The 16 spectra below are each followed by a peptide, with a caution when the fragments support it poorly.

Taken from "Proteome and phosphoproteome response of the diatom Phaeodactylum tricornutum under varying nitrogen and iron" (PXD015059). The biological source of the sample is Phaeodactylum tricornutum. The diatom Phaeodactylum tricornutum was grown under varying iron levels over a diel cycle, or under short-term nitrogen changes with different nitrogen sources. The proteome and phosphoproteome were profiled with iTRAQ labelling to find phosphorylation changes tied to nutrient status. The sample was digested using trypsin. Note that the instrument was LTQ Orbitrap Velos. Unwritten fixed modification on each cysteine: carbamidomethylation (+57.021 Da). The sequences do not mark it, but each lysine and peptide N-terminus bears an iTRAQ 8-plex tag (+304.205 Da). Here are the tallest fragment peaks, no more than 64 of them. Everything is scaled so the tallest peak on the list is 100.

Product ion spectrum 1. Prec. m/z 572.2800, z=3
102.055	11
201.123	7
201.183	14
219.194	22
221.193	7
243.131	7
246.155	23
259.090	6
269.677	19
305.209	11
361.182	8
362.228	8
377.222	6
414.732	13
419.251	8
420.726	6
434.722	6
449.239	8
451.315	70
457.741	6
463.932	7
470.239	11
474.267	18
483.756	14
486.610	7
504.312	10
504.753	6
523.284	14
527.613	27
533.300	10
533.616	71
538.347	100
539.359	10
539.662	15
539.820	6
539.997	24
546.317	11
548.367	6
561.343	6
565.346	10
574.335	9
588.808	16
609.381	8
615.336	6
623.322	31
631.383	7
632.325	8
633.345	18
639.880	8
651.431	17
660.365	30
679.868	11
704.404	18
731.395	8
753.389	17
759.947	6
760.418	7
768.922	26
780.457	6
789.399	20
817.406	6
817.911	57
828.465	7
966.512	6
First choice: GPSSSS(ph)PASVLDAR, 0.85 / GPSSS(ph)SPASVLDAR, 0.10
Formula: C61[13C]7H116N20[15N]O28P; Calculated mass: 1713.8241 Da; Mass error: -3.5 ppm; Intensity explained: 19%; From protein: Uncharacterized protein (PHATRDRAFT_45465, B7FXS8)
Explained peaks (best match): y(2) at 246.155, cleaved tag at 305.209, y(3) at 361.182, b(1) at 362.228, y(8)^2 at 414.732, y(9)-H3PO4^2 at 449.239, y(4) at 474.267, b(3) at 546.317, b(4)-H2O at 615.336, b(4) at 633.345, y(6) at 660.365, y(7) at 731.395, b(6)-H3PO4 at 789.399, y(8) at 828.465

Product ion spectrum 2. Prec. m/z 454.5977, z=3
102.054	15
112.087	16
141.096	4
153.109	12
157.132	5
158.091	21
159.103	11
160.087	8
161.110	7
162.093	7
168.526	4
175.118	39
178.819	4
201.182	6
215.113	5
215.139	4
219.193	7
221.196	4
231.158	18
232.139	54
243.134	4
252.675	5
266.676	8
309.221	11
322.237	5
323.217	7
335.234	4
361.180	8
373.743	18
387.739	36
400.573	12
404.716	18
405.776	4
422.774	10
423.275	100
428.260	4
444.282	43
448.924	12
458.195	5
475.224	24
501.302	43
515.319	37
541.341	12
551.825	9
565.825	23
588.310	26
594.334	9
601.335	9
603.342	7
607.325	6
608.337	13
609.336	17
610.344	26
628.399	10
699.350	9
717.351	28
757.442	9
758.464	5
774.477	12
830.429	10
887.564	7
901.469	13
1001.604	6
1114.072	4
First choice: VGAIERAADR, 0.60
Explained peaks: imm(E) at 102.054, imm(R-NH3) at 112.087, y(1)-NH3 at 158.091, y(1) at 175.118, y(3) at 361.180, p-NH3^3 at 448.924, b(7)^2 at 501.302, y(5) at 588.310, b(9)^2 at 594.334, y(6)-H2O at 699.350, y(6) at 717.351, b(5) at 774.477, y(7) at 830.429, y(8) at 901.469, b(7) at 1001.604

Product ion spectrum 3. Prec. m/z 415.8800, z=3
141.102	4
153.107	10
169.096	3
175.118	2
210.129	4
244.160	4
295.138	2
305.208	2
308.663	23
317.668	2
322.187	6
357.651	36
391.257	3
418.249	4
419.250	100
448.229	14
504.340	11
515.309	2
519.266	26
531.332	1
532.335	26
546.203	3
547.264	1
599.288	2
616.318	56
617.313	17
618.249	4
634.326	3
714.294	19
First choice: NLPAGS(ph)FR, 0.90
Formula: C45[13C]7H85N15[15N]O17P; Calculated mass: 1244.6221 Da; Mass error: -3.2 ppm; Intensity explained: 86%; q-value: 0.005; From protein: Uncharacterized protein (PHATRDRAFT_42591, B7FNU9)
Explained peaks: PA-CO internal at 141.102, PA internal at 169.096, y(1) at 175.118, y(6)-H3PO4^2 at 308.663, y(2) at 322.187, y(6)^2 at 357.651, a(1) at 391.257, b(1) at 419.250, y(4)-H3PO4 at 448.229, a(2) at 504.340, b(2)-NH3 at 515.309, y(5)-H3PO4 at 519.266, b(2) at 532.335, y(4) at 546.203, y(6)-H3PO4 at 616.318, y(6) at 714.294

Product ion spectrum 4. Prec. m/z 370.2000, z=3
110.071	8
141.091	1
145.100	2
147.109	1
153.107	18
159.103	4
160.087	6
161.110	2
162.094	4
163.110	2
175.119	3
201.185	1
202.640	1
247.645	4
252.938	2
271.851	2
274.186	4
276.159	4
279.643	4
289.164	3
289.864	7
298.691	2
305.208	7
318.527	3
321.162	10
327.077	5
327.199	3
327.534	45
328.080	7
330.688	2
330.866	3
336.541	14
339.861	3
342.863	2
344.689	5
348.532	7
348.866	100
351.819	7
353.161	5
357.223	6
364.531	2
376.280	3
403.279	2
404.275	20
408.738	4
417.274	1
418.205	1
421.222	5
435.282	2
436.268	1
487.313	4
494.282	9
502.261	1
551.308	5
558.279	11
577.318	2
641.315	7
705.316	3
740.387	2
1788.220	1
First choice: unidentified

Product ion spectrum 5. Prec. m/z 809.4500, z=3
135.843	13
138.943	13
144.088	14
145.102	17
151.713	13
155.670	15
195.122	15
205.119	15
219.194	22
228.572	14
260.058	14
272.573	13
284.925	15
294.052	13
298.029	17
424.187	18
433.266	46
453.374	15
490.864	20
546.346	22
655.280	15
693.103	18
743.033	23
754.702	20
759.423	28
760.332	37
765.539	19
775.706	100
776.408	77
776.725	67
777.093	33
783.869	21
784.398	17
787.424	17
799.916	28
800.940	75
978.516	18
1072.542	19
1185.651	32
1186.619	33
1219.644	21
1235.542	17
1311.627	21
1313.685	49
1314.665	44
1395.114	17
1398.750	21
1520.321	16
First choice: no peptide assigned

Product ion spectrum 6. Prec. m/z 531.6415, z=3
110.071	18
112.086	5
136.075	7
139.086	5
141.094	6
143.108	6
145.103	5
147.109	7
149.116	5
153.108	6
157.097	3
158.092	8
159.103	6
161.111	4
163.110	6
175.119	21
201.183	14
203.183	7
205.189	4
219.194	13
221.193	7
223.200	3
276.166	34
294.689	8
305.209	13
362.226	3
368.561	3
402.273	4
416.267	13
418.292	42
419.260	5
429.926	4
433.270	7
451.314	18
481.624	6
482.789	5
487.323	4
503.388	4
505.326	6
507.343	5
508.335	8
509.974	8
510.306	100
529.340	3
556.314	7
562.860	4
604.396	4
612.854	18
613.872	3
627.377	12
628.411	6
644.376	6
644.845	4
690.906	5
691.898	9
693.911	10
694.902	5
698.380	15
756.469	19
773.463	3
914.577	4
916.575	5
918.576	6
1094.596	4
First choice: ISVARPLM(ox)ETR, 0.60
Explained peaks: imm(R-NH3) at 112.086, y(1)-NH3 at 158.092, y(1) at 175.119, y(2) at 276.166, cleaved tag at 305.209, b(5)^2 at 416.267, b(1) at 418.292, b(2)-H2O at 487.323, b(2) at 505.326, p-CH4SO^3 at 510.306, b(3) at 604.396, y(6)-CH4SO at 698.380

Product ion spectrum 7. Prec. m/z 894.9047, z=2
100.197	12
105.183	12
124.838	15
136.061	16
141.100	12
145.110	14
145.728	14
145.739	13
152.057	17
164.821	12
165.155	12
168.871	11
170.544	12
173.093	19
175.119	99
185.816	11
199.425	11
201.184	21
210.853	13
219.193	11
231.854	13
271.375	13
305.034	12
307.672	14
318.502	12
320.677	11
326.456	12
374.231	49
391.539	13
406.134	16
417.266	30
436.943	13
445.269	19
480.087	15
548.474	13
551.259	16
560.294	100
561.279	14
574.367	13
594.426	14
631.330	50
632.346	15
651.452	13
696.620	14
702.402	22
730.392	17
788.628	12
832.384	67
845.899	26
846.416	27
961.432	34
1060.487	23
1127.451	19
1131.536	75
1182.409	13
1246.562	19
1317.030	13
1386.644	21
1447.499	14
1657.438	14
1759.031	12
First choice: S(ph)ADAVEGNANTAER, 0.90
Formula: C61[13C]7H114N22[15N]O31P; Calculated mass: 1787.7994 Da; Mass error: -2.5 ppm; Intensity explained: 39%; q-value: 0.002; From protein: N-acetylgalactosaminide beta-1,3-galactosyltransferase (PHATRDRAFT_50257, B7GDH1)
Explained peaks: y(1) at 175.119, b(2)-H3PO4 at 445.269, b(3)-H3PO4 at 560.294, b(4)-H3PO4 at 631.330, b(5)-H3PO4 at 730.392, y(8) at 832.384, y(9) at 961.432, y(10) at 1060.487, y(11) at 1131.536, y(12) at 1246.562

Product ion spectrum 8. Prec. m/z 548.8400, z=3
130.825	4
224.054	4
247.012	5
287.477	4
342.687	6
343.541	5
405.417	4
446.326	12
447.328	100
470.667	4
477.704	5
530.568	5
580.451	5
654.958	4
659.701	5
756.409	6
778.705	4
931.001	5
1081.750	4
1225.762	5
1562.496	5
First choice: unidentified

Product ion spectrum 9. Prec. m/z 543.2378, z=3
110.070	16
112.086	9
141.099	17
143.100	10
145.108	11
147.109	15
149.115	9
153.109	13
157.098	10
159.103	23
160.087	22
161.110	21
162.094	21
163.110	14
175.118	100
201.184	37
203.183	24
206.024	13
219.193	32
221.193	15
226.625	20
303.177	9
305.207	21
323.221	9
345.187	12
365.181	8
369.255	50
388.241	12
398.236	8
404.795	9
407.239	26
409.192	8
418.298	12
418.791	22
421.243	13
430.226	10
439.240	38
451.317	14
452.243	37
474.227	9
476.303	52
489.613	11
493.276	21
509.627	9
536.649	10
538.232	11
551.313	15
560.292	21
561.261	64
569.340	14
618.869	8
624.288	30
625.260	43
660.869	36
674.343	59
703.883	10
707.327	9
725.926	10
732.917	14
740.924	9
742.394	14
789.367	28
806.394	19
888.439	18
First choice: M(ox)GDLS(ph)VSESM(ox)R, 0.80
Explained peaks: imm(R-NH3) at 112.086, y(1) at 175.118, y(3)-CH4SO at 345.187, y(3) at 409.192, b(1) at 452.243, y(4)-CH4SO at 474.227, y(4) at 538.232, b(3)-CH4SO at 560.292, y(5)-CH4SO at 561.261, b(3) at 624.288, y(5) at 625.260, b(5)-H3PO4 at 806.394

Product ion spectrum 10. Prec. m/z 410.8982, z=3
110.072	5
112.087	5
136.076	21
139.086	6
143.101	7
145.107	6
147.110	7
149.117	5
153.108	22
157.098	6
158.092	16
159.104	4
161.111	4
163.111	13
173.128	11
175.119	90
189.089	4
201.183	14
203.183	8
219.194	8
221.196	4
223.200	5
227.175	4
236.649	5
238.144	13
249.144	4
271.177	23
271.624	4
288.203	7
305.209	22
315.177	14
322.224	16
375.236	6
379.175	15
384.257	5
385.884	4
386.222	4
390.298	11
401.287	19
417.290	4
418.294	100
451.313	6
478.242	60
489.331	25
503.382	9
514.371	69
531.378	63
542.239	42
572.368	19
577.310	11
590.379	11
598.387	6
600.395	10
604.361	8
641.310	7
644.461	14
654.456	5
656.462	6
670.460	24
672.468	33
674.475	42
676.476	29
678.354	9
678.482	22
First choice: LATVYGM(ox)R, 0.85
Formula: C47[13C]7H91N14[15N]O15S; Calculated mass: 1229.6745 Da; Mass error: -1.4 ppm; Intensity explained: 43%; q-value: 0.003; From protein: 2-hydroxyacid dehydrogenase (PHATRDRAFT_48946, B7G8Z0)
Explained peaks: imm(R-NH3) at 112.087, imm(Y) at 136.076, y(1)-NH3 at 158.092, y(1) at 175.119, y(4)^2 at 271.624, y(3)-CH4SO at 315.177, y(3) at 379.175, a(1) at 390.298, b(1) at 418.294, y(4)-CH4SO at 478.242, b(2) at 489.331, y(4) at 542.239, b(3)-H2O at 572.368, y(5)-CH4SO at 577.310, b(3) at 590.379, y(5) at 641.310, y(6)-CH4SO at 678.354

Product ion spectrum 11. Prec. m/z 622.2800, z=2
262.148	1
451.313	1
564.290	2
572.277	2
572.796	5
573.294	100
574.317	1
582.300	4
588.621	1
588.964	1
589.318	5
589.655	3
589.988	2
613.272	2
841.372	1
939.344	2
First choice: no reliable match

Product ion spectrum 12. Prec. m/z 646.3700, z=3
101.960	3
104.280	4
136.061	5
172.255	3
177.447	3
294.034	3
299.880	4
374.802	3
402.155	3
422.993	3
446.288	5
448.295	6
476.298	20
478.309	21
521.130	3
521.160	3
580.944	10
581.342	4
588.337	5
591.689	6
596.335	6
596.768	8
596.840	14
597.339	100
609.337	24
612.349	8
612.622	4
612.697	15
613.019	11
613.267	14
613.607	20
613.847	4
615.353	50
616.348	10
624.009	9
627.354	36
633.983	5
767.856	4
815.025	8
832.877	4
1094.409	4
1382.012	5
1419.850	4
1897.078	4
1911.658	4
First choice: none found

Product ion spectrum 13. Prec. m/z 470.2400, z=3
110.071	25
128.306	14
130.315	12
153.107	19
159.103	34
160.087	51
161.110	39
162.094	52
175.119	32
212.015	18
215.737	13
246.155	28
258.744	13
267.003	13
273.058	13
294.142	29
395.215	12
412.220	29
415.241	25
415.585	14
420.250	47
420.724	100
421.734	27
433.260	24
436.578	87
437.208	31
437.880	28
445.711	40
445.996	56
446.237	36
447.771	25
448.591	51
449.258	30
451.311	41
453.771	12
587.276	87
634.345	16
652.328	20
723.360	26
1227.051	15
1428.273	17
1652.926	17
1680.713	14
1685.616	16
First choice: AM(ox)EAVPEDAR, 0.50
Explained peaks: y(1) at 175.119, y(2) at 246.155, y(5)^2 at 294.142, y(5) at 587.276, b(3) at 652.328, b(4) at 723.360

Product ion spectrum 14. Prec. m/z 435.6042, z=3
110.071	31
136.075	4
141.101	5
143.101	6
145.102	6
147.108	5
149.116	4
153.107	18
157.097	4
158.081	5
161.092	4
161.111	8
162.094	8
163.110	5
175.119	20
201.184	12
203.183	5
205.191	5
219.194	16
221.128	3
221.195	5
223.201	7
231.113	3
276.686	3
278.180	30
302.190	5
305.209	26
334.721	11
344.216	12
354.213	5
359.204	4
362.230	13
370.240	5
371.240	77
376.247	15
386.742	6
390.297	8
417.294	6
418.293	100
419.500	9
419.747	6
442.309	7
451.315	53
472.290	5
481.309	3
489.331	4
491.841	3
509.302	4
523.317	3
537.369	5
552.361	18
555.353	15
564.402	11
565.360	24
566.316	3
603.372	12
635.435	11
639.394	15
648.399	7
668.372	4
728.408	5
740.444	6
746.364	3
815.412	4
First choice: unassigned

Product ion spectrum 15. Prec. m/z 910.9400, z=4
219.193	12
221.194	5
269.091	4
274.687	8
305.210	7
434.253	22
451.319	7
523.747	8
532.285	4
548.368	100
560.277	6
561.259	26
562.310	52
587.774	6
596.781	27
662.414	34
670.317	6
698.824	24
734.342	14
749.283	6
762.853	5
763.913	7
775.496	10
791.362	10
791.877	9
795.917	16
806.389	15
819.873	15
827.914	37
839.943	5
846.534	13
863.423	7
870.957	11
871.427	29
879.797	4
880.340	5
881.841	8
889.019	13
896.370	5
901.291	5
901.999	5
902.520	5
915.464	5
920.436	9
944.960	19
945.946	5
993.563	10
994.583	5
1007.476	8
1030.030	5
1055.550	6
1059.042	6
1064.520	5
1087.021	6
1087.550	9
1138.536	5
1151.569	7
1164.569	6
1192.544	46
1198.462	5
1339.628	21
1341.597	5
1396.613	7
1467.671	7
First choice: no confident match

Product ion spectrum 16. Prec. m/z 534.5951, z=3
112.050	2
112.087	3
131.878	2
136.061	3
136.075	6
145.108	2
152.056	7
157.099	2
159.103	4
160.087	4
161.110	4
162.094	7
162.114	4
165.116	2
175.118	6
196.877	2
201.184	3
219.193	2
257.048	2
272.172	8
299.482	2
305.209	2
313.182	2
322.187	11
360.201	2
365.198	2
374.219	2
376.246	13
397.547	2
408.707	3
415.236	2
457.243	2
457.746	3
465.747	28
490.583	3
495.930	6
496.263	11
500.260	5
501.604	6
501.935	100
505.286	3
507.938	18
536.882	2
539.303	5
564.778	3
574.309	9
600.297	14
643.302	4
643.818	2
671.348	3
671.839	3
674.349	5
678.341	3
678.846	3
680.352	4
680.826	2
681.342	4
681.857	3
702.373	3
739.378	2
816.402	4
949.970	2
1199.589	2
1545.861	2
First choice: AES(ph)PNYQRPR, 0.90
Formula: C58[13C]7H105N21[15N]O23P; Calculated mass: 1600.7666 Da; Mass error: -1.9 ppm; Intensity explained: 53%; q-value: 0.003; From protein: Uncharacterized protein (PTTT1_LOCUS35441, A0A8J9SRJ4)
Explained peaks: imm(R-NH3) at 112.087, imm(Y) at 136.075, y(1) at 175.118, y(2) at 272.172, cleaved tag at 305.209, y(5)^2 at 360.201, b(1) at 376.246, y(6)-NH3^2 at 408.707, y(7)-NH3^2 at 457.243, y(7)^2 at 465.747, y(8)-H3PO4^2 at 500.260, p-H3PO4^3 at 501.935, b(2) at 505.286, y(4)-NH3 at 539.303, y(9)-H3PO4^2 at 564.778, b(3)-H3PO4 at 574.309, y(5)-NH3 at 702.373, y(6)-NH3 at 816.402